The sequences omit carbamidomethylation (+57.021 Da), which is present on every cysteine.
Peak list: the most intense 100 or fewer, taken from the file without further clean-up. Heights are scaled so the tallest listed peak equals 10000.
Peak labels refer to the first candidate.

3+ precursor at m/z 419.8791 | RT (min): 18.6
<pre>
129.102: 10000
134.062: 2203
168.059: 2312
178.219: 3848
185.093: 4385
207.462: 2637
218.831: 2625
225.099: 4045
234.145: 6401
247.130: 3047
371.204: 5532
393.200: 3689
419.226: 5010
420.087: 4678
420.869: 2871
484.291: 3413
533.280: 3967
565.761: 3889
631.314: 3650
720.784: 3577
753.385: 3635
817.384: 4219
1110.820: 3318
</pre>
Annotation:
234.15 → y_2
371.20 → y_3
484.29 → y_4
631.31 → y_5
817.38 → y_7
129.10 → y_1-H2O
753.39 → y_7-CH4SO
Likeliest peptide: KPSQADM[+15.9949]LHSK (0.99)
Calculated mass: 1256.6183 Da
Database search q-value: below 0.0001
Protein: Ermin (ERMN, Q8TAM6)
Protein positions: 164-174
Taxon: Homo sapiens

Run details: The sample was taken from Homo sapiens. For digestion, trypsin was used. Mass spectrometer: Orbitrap Fusion Lumos.